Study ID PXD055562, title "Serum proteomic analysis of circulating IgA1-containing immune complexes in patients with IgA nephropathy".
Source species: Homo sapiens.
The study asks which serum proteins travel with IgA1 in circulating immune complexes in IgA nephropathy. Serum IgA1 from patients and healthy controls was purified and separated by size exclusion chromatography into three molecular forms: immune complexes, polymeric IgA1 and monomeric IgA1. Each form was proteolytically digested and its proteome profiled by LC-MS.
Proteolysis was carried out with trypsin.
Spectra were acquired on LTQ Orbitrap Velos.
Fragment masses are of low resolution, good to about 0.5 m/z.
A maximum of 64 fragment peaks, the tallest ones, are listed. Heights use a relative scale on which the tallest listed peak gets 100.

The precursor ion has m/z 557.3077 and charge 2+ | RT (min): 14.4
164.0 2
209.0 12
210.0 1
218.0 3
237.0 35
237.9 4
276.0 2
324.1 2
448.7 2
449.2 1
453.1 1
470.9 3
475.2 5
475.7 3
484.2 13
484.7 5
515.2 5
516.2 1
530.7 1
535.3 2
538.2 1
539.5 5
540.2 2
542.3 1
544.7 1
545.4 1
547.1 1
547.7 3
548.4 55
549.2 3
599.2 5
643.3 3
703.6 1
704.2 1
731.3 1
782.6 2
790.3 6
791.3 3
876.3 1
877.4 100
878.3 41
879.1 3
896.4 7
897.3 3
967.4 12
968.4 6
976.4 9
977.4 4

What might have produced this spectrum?
HVSCLLKGEK
P(correct): 95%

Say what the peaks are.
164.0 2 ?
209.0 12 a2
210.0 1 ?
218.0 3 ?
237.0 35 b2
237.9 4 ?
276.0 2 y2
324.1 2 b3
448.7 2 ?
449.2 1 ?
453.1 1 ?
470.9 3 ?
475.2 5 ?
475.7 3 ?
484.2 13 b9++
484.7 5 ?
515.2 5 ?
516.2 1 ?
530.7 1 ?
535.3 2 ?
538.2 1 ?
539.5 5 ?
540.2 2 b5
542.3 1 ?
544.7 1 ?
545.4 1 ?
547.1 1 ?
547.7 3 ?
548.4 55 parent-H2O++
549.2 3 ?
599.2 5 ?
643.3 3 ?
703.6 1 ?
704.2 1 ?
731.3 1 ?
782.6 2 ?
790.3 6 y7
791.3 3 y7 isotope
876.3 1 ?
877.4 100 y8
878.3 41 y8 isotope
879.1 3 ?
896.4 7 ?
897.3 3 ?
967.4 12 b9
968.4 6 b9 isotope
976.4 9 y9
977.4 4 y9 isotope

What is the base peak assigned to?
m/z 877.4 is y8: the last 8 residues (SCLLKGEK), charge 1+.

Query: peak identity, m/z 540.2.
The peak at m/z 540.2 comes from b5, that is, the first 5 residues (HVSCL), charge 1+.

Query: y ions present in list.
y2, y7, y8 and y9.

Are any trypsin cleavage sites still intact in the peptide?
The count is 1, after K7.